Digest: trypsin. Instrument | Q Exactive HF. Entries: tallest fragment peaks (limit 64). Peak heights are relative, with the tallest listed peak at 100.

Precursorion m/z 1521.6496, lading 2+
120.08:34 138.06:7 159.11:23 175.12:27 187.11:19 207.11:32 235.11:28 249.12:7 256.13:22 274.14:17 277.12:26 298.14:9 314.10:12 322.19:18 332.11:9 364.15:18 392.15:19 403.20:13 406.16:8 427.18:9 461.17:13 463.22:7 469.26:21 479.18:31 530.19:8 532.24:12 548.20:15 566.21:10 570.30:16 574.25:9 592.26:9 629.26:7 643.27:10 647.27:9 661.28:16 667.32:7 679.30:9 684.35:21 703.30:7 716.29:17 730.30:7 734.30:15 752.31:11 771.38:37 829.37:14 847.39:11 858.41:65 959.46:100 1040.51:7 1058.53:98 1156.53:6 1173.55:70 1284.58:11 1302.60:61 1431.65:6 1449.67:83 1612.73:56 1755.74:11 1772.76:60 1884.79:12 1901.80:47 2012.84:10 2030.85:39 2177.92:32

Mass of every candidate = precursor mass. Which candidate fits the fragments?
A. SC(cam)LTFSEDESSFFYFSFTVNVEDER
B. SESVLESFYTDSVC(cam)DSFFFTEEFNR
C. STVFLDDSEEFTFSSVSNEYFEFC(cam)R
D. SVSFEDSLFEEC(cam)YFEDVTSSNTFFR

D = SVSFEDSLFEEC(cam)YFEDVTSSNTFFR. Counting the matched b and y ions gives 1 for A, 1 for B, 3 for C and 20 for D.

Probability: 99%
Explained peaks: 120.08 (Imm-F); 159.11 (a2); 175.12 (y1); 187.11 (b2); 207.11 (int SF-CO); 235.11 (int SF); 249.12 (int TF); 256.13 (b3-H2O); 274.14 (b3); 277.12 (int FE); 314.10 (int EDS-H2O); 322.19 (y2); 332.11 (int EDS); 364.15 (int SFE); 392.15 (int FED); 403.20 (b4-H2O); 406.16 (int FEE); 463.22 (int VSFE); 469.26 (y3); 479.18 (int SFED); 532.24 (b5-H2O); 570.30 (y4); 647.27 (b6-H2O); 667.32 (y5-NH3); 684.35 (y5); 734.30 (b7-H2O); 752.31 (b7); 771.38 (y6); 847.39 (b8-H2O); 858.41 (y7); 959.46 (y8); 1040.51 (y9-H2O); 1058.53 (y9); 1156.53 (y10-NH3); 1173.55 (y10); 1284.58 (y11-H2O); 1302.60 (y11); 1431.65 (y12-H2O); 1449.67 (y12); 1612.73 (y13); 1755.74 (y14-NH3); 1772.76 (y14); 1884.79 (y15-NH3); 1901.80 (y15); 2012.84 (y16-H2O); 2030.85 (y16); 2177.92 (y17)